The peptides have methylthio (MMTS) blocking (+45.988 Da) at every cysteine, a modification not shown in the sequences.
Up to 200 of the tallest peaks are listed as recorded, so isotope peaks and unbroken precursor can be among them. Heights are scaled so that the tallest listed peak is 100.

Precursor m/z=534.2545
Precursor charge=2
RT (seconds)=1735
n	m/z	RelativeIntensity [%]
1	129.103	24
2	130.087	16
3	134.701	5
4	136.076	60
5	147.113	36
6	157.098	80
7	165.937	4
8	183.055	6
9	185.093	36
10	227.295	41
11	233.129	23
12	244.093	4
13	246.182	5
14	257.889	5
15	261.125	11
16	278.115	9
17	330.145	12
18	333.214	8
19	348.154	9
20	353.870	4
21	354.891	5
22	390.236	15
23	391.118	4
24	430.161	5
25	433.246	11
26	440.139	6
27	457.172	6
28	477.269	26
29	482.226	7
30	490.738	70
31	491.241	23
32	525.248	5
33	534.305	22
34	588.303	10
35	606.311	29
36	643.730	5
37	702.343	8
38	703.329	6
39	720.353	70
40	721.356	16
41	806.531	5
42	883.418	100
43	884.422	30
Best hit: SPYNESGSVK, probability 0.99
Molecular formula: C45H70N12O18
Calculated mass: 1066.4931 Da
Matched intensity: 85%
Observed mass: 1066.494 Da
Fragment annotation:
  883.418 y8
  157.098 a2
  720.353 y7
  490.738 y9(2+)
  136.076 imm(Y)
  185.093 b2
  147.113 y1
  884.422 y8 iso1
  606.311 y6
  477.269 y5
  129.103 y1-H2O
  233.129 internal PY-CO
  491.241 y9(2+) iso1
  721.356 y7 iso1
  130.087 y1-NH3
  390.236 y4
  330.145 b3-H2O
  261.125 internal PY
  588.303 y6-H2O
  278.115 internal YN
  348.154 b3
  702.343 y7-H2O
  333.214 y3
  482.226 y9-NH3(2+)
  703.329 y7-NH3
  525.248 p-H2O(2+)
  246.182 y2
  244.093 internal NE

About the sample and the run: This sample is of Arabidopsis thaliana origin. Conditions of this sample: strain: Col-0; material: seedlings, 7-day-old; extract: streptavidin pull-down of biotinylated proteins, on-bead trypsin digest. The protease used was trypsin. Instrument: Orbitrap Exploris 480; fragmentation: HCD.